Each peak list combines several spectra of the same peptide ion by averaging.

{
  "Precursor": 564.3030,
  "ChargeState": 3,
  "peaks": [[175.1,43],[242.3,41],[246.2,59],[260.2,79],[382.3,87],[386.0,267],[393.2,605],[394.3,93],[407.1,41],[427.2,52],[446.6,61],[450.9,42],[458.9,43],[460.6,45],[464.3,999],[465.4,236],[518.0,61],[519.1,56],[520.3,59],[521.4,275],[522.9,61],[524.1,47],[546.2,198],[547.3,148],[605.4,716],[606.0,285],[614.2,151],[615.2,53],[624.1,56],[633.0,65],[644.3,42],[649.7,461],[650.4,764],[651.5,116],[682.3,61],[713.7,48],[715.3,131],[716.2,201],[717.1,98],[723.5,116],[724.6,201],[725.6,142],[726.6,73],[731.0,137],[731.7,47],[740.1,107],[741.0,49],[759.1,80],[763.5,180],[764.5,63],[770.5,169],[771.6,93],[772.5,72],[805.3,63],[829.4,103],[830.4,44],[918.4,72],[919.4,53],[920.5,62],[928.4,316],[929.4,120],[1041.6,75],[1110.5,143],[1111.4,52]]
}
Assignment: VLDVGC[Carbamidomethyl]GAGVLSVAFAR [0.99]
PTMs: carbamidomethylation on C6 | Calculated monoisotopic mass: 1689.8872 Da | Organism: Escherichia coli
Labelled peaks:
175.1 → y1
246.2 → y2
382.3 → y7^2
393.2 → y3
394.3 → y3 iso1
427.2 → b4
464.3 → y4
465.4 → y4 iso1
521.4 → b11^2
605.4 → b13-18^2
614.2 → b13^2
633.0 → y13^2
644.3 → b6
649.7 → b14^2
650.4 → y6
651.5 → y6 iso1
682.3 → y14^2
723.5 → b15^2
731.0 → y15-18^2
740.1 → y15^2
759.1 → b16^2
763.5 → y7
764.5 → y7 iso1
829.4 → b9
830.4 → b9 iso1
928.4 → b10
929.4 → b10 iso1
1041.6 → b11

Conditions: Organism: Escherichia coli. Frag. method: CID. Fragments were measured at unit resolution, so match them within 0.5 m/z.